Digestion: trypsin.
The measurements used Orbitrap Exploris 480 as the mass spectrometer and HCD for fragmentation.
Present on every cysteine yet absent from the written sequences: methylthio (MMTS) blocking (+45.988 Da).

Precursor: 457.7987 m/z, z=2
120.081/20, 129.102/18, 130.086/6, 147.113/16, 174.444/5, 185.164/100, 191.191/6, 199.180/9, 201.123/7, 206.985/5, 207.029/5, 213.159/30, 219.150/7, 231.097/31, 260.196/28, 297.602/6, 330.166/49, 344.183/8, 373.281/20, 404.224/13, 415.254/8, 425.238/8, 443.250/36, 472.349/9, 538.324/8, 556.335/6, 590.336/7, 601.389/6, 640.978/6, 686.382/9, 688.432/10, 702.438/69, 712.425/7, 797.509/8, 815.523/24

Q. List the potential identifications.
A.
1) VLTEVLLK (prob. 99%)

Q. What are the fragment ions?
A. 147.11 y1 | 260.20 y2 | 373.28 y3 | 472.35 y4 | 601.39 y5 | 702.44 y6 | 815.52 y7 | 213.16 b2 | 443.25 b4 | 129.10 y1-H2O | 130.09 y1-NH3 | 797.51 y7-H2O | 425.24 b4-H2O | 185.16 a2 | 415.25 a4 | 231.10 int TE | 330.17 int TEV | 344.18 int LTE